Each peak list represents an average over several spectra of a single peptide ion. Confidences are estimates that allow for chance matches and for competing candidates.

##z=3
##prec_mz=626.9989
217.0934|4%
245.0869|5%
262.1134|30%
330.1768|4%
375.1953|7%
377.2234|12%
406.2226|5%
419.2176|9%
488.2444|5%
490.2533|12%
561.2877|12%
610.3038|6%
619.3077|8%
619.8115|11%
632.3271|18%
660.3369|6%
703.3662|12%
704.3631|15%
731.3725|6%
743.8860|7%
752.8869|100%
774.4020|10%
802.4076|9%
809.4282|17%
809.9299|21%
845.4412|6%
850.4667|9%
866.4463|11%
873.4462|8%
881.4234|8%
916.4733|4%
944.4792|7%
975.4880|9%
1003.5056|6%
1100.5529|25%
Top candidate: FNIPGLHPSAAAAAAASGAGK
Confidence: 0.99
Lower-ranked matches: nothing close
Theoretical neutral mass: 1877.9748 Da
Share of listed intensity explained: 79%
Order not fixed by the main ion series: G5-L6, S17-K21
What each peak is: 245.0869 is b2-NH3, 262.1134 is b2, 375.1953 is b3, 419.2176 is y5, 490.2533 is y6, 561.2877 is y7, 610.3038 is y15-H2O 2+, 619.3077 is y15 2+, 619.8115 is y15 2+ iso1, 632.3271 is y8, 703.3662 is y9, 704.3631 is y17 2+, 743.8860 is y18-H2O 2+, 752.8869 is y18 2+, 774.4020 is y10, 809.4282 is y19 2+, 809.9299 is y19 2+ iso1, 845.4412 is y11, 866.4463 is y20 2+, 916.4733 is y12, 1003.5056 is y13, 1100.5529 is y14

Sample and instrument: The sample comes from Zea mays. The fragments were produced by CID.